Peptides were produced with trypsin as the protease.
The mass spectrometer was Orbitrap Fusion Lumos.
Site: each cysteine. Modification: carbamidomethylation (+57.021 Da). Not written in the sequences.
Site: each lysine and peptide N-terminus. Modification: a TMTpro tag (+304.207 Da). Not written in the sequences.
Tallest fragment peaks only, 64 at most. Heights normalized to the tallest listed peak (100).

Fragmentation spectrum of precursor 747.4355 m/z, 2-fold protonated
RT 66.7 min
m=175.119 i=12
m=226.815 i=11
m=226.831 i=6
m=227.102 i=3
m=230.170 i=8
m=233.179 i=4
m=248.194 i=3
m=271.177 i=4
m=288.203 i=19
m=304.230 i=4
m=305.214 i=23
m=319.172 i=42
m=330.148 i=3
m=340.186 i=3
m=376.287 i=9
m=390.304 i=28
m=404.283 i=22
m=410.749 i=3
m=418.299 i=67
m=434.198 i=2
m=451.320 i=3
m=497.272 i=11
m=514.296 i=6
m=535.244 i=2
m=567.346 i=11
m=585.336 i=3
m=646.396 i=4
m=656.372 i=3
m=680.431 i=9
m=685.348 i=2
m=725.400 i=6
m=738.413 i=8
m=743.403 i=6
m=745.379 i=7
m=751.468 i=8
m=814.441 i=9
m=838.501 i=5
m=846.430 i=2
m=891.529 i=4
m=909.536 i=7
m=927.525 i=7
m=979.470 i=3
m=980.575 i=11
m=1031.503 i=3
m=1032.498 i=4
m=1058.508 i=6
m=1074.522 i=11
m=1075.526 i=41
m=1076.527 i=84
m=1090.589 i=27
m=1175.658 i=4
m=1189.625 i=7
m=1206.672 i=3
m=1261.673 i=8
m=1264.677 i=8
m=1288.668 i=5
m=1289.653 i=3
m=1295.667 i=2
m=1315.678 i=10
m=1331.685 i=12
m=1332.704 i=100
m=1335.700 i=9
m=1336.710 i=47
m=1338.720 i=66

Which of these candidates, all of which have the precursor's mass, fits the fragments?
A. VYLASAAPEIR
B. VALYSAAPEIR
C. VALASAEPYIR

Candidate A: VYLASAAPEIR.

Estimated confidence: 99%
Explained peaks: 175.12 is y1 | 288.20 is y2 | 514.30 is y4 | 585.34 is y5 | 656.37 is y6 | 743.40 is y7 | 814.44 is y8 | 927.53 is y9 | 1090.59 is y10 | 404.28 is b1 | 567.35 is b2 | 680.43 is b3 | 751.47 is b4 | 838.50 is b5 | 909.54 is b6 | 980.58 is b7 | 1206.67 is b9 | 271.18 is y2-NH3 | 497.27 is y4-NH3 | 725.40 is y7-H2O | 891.53 is b6-H2O | 376.29 is a1 | 340.19 is PEI internal | 305.21 is cleaved tag